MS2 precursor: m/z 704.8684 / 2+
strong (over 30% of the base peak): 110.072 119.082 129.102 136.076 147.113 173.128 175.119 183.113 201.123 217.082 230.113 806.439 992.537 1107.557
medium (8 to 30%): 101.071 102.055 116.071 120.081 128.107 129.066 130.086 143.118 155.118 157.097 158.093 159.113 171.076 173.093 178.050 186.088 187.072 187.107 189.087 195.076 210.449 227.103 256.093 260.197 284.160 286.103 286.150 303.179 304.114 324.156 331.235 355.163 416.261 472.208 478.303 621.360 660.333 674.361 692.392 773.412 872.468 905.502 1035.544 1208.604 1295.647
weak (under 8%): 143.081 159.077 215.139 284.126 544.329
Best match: ISTDSVNAE(+14.02)FALK (confidence 90%)
PTMs: methylation on E9
Formula: C62H101N15O22
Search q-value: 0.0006
Organism: Bacillus subtilis
Observed mass: 1407.722 Da
Ion assignments: immonium F (120.081) | y1-H2O (129.102) | y1-NH3 (130.086) | y1 (147.113) | int(NA-CO) (158.093) | int(SV-CO) (159.113) | int(ST-H2O) (171.076) | a2 (173.128) | b2-H2O (183.113) | int(NA) (186.088) | int(SV) (187.107) | int(ST) (189.087) | b2 (201.123) | int(TD) (217.082) | y2 (260.197) | b3-H2O (284.160) | int(STD-H2O) (286.103) | int(STD) (304.114) | y3 (331.235) | y4 (478.303) | y5 (621.360) | y6 (692.392) | y7 (806.439) | y8 (905.502) | y9 (992.537) | y10 (1107.557) | y11 (1208.604) | y12 (1295.647)

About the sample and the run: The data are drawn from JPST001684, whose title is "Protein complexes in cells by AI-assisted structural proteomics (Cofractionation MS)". Organism(s): Bacillus subtilis subsp. subtilis str. 168. Conditions of this sample: strain: 168. The digesting enzyme was trypsin. Note that the instrument was Q Exactive.